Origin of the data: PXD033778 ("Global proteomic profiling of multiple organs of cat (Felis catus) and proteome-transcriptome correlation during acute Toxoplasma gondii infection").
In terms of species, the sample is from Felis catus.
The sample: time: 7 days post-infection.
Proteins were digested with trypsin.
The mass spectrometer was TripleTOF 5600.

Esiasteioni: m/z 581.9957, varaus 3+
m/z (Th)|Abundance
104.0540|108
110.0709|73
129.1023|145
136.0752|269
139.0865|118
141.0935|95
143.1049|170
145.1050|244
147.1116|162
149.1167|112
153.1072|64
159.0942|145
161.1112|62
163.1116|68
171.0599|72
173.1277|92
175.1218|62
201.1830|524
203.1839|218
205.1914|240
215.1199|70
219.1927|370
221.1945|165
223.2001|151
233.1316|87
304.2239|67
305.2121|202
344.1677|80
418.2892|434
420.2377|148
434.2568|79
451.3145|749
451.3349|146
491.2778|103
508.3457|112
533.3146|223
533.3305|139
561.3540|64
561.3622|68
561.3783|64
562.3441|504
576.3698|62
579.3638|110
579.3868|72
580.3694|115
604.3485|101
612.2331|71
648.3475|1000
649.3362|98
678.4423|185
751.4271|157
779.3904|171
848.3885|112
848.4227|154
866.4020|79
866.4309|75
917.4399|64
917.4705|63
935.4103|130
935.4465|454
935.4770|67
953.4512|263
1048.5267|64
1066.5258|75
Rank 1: (itraq8)-LDDMSSLVQK(itraq8) (99%)
Mods: an iTRAQ 8-plex tag on the N-terminus and an iTRAQ 8-plex tag on K10
Chemical formula: C61[13C]14H130N18[15N]2O24S
Calculated mass: 1742.9698 Da
Bonds covered: 9 of 9
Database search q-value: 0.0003
Neutral mass: 1742.965 Da
Residues the ladder does not order: none
Marked peaks:
451.3145,y1
579.3868,y2
678.4423,y3
418.2892,b1
533.3305,b2
648.3475,b3
779.3904,b4
866.4309,b5
953.4512,b6
1066.5258,b7
561.3622,y2-18
562.3441,y2-17
848.4227,b5-18
935.4465,b6-18
1048.5267,b7-18
104.0540,imm M
305.2121,intact tag